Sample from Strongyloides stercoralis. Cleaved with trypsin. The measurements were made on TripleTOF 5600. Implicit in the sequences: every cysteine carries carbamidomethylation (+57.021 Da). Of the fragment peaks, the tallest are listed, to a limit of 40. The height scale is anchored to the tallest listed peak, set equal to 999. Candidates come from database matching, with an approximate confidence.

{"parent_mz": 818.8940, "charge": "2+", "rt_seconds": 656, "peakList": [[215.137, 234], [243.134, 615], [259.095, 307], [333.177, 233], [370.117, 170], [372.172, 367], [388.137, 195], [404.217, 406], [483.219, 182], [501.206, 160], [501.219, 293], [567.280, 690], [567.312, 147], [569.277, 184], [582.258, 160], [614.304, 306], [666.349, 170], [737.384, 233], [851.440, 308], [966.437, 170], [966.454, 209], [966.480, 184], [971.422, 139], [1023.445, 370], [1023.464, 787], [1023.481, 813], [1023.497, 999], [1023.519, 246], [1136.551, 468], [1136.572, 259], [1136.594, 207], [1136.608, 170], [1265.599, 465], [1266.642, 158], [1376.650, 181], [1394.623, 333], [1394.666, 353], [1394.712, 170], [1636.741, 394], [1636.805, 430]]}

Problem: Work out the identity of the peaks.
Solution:
ion	m/z
y10	1023.481
y5	567.280
b2	243.134
y11	1136.551
y12	1265.599
y4	404.217
b3	372.172
y13	1394.623
y8	851.440
internal EE	259.095
b5	614.304
b4	501.219
a2	215.137
y3	333.177
y7	737.384
y9	966.454
internal EEE	388.137
y13-H2O	1376.650
y6	666.349
b9	971.422

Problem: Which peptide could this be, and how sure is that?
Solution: IEEELGDNAVYAGEK
P(correct): 99%

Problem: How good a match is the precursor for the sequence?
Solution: Theoretical m/z = 818.8887, thus error = +6.5 ppm.

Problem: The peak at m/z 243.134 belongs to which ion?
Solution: That's b2 at m/z 243.134, in other words the first 2 residues (IE), charge 1+.